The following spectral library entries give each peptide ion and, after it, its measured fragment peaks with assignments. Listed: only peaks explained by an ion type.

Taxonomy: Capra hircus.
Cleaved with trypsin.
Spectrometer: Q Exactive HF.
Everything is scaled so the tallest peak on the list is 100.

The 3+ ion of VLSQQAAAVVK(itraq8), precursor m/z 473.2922
101.071 19 Q immonium
185.165 18 a2
213.160 9 b2
271.140 3 int. QAA
313.187 6 int. AAAV
344.157 8 int. SQQ
415.195 3 int. SQQA
451.313 100 y1
550.381 32 y2
556.311 8 b5
627.344 9 b6
649.451 4 y3
698.383 4 b7
720.490 4 y4
Confidence in the match: very high, 99%

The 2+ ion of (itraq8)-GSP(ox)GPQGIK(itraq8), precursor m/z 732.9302
171.077 9 int. P(ox)G
305.208 21 tag ion
362.230 100 b1
421.267 64 a2
423.771 13 y5^2
431.252 61 b2-H2O
449.262 97 b2
451.313 98 y1
453.208 24 int. P(ox)GPQG
508.808 9 y7^2
544.298 10 b3-H2O
564.396 13 y2
619.330 42 b4
621.420 51 y3
816.451 13 a6
844.442 27 b6
846.526 20 y5
901.468 44 b7
903.550 12 y6
1014.546 25 b8
1016.601 65 y7
Confidence in the match: high, 90%